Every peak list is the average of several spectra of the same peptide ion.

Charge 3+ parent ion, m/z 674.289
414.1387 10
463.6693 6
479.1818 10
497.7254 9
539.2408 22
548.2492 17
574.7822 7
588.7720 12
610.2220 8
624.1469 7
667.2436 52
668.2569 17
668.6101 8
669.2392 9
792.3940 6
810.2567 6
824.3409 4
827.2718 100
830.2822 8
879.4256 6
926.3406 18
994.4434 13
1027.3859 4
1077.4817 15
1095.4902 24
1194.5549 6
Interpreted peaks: 479.1818 [y4], 610.2220 [y5 +M], 667.2436 [y6 +G], 827.2718 [y7 +C[+57.0215]], 414.1387 [y7^2+], 926.3406 [y8 +V], 463.6693 [y8^2+], 1027.3859 [y9 +T], 792.3940 [b8], 879.4256 [b9 +S], 994.4434 [b10 +D], 497.7254 [b10^2+], 1095.4902 [b11 +T], 548.2492 [b11^2+], 1194.5549 [b12 +V], 1077.4817 [b11-18], 539.2408 [b11-18^2+], 588.7720 [b12-18^2+], 668.6101 [parent-17^3+], 668.2569 [y6 M+1]
Matches: {"GLLAHQDGSDTVC[+57.0215]GMC[+57.0215]N[+0.9840]GK": "probable, 90%"}
Theoretical neutral mass: 2019.8448 Da; Stretches of unproven order: G1-G8, C16-K19

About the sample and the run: Sample: Zea mays. Fragment ions were generated by CID.